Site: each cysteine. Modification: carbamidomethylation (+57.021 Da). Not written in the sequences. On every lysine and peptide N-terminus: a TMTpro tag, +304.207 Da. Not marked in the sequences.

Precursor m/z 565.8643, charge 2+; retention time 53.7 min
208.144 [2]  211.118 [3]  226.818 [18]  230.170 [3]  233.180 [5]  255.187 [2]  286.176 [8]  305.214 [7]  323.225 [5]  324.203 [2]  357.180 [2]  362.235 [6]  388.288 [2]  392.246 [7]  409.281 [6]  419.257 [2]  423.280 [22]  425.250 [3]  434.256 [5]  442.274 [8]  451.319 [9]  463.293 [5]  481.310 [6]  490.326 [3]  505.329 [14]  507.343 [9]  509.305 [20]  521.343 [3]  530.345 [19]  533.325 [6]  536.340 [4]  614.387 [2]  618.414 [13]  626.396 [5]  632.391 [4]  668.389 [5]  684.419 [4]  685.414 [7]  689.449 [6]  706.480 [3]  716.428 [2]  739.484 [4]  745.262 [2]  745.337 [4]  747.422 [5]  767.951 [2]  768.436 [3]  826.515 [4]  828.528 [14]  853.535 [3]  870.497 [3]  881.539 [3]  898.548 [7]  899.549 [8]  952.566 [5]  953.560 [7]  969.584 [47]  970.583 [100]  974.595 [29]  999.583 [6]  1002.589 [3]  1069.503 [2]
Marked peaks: {"y3 +PVA": 286.18, "y4 +R": 442.27, "y6 +IA": 626.40, "y7 +I": 739.48, "b1 +S": 392.25, "b2 +I": 505.33, "b3 +I": 618.41, "b4 +A": 689.45, "b5^2 +R": 423.28, "b7^2 +PV": 521.34, "y4-NH3": 425.25, "b5-NH3": 828.53, "b6-NH3^2": 463.29, "whole tag": 305.21}
Proposed peptide: SIIARPVA
How sure: 99%
Lower-ranked matches: none
Elemental formula: C45[13C]7H92N12[15N]2O13 | Calculated monoisotopic mass: 1129.7144 Da | Cleavages seen: 6 of 7 | Measured neutral mass: 1129.714 Da | Stretches of unproven order: P6-V7

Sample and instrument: Proteolysis was carried out with trypsin. The mass spectrometer used for acquisition was Orbitrap Fusion Lumos.